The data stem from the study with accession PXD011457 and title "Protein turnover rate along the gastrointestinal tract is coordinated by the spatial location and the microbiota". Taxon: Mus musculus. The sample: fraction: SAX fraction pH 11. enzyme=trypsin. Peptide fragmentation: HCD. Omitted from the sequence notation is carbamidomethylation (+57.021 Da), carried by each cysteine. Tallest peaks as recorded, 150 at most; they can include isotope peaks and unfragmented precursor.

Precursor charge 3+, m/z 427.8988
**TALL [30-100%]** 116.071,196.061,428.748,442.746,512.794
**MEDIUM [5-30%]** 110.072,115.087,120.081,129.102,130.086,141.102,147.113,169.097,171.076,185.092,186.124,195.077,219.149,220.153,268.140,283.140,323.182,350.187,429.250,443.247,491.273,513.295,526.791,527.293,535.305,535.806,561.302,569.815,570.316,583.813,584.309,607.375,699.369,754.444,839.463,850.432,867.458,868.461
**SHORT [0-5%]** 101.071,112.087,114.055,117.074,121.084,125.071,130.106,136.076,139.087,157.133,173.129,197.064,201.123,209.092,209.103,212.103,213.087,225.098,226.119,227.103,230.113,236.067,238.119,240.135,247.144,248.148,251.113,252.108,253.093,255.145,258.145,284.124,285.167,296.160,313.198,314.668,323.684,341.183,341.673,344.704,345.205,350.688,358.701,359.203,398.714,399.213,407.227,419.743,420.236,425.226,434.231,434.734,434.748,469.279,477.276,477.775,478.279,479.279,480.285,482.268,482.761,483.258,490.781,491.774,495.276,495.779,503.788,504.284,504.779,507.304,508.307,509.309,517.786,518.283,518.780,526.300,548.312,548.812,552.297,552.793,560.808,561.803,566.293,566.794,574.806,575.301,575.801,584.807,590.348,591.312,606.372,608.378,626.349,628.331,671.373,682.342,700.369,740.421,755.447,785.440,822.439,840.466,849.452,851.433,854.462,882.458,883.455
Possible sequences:
#1 QRGFRAPAPANP (firm)
Modifications: none | Elemental formula: C56H88N20O15 | Calculated mass: 1280.6738 Da | Cleavages seen: 8 of 11 | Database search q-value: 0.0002 | Source protein: Unconventional myosin-VIIb (Myo7b, Q99MZ6) | Residues: 2102-2113 | Protein's organism: Mus musculus | Precursor neutral mass: 1280.675 Da | Residues the ladder does not order: Q1-R2, G3-R5
Peak assignments: 101.071 a1, 112.087 R-NH3 immonium, 116.071 y1, 117.074 y1 13C, 120.081 F immonium, 121.084 F immonium 13C, 141.102 AP-CO internal, 169.097 AP internal, 212.103 y2-H2O, 213.087 y2-NH3, 230.113 y2, 240.135 APA internal, 268.140 b2-NH3, 283.140 y3-H2O, 284.124 y3-NH3, 285.167 b2, 314.668 b5-NH3++, 323.182 b5++, 323.684 b5++ 13C, 350.187 b6-NH3++, 350.688 b6-NH3++ 13C, 358.701 b6++, 359.203 b6++ 13C, 398.714 b7-NH3++, 399.213 b7-NH3++ 13C, 407.227 b7++, 434.231 b8-NH3++, 434.734 b8-NH3++ 13C, 442.746 b8++, 443.247 b8++ 13C, 482.268 b9-H2O++, 482.761 b9-NH3++, 491.273 b9++, 491.774 b9++ 13C, 517.786 b10-H2O++, 518.283 b10-H2O++ 13C, 518.780 b10-H2O++ 13C2, 526.791 b10++, 527.293 b10++ 13C, 566.293 y6, 574.806 b11-H2O++, 575.301 b11-NH3++, 575.801 b11-NH3++ 13C, 583.813 b11++, 584.309 b11++ 13C, 584.807 b11++ 13C2, 628.331 b5-NH3, 699.369 b6-NH3, 700.369 b6-NH3 13C, 867.458 b8-NH3, 868.461 b8-NH3 13C